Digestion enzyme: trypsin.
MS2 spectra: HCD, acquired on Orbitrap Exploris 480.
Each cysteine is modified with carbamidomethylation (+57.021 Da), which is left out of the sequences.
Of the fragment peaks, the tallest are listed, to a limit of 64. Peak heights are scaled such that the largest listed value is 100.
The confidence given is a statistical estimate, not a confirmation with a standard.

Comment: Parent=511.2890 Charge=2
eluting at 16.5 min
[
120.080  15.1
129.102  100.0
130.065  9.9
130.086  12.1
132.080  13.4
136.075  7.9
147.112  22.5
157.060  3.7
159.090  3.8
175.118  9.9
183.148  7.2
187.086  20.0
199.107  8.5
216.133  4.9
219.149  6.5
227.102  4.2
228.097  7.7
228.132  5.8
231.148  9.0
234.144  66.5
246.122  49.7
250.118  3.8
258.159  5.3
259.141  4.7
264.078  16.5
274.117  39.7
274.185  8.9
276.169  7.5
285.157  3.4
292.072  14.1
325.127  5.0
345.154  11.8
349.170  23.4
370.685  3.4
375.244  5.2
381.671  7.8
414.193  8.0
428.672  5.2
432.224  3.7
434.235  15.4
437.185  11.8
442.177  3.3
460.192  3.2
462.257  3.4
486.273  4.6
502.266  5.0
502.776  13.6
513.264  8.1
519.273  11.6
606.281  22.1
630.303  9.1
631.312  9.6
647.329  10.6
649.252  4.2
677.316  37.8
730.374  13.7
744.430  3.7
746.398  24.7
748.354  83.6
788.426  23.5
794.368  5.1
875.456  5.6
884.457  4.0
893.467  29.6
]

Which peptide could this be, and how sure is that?
* KFVQGIN(+0.98)SK - 0.99

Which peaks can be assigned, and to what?
147.11 [y1]; 234.14 [y2]; 349.17 [y3]; 462.26 [y4]; 519.27 [y5]; 647.33 [y6]; 746.40 [y7]; 893.47 [y8]; 276.17 [b2]; 788.43 [b7]; 875.46 [b8]; 129.10 [y1-H2O]; 130.09 [y1-NH3]; 216.13 [y2-H2O]; 630.30 [y6-NH3]; 258.16 [b2-H2O]; 259.14 [b2-NH3]; 486.27 [b4-NH3]; 502.78 [precursor-NH3 2+]; 285.16 [int. VQG]; 414.19 [int. QGIN(+0.98)]; 432.22 [int. FVQG]; 120.08 [Imm-F]

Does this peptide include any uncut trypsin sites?
Yes, 1; the enzyme did not cut after K1.

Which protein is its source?
Guanyl-specific ribonuclease pgl-1 (pgl-1, Q9TZQ3), residues 427 to 435.

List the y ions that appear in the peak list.
y1, y2, y3, y4, y5, y6, y7 and y8.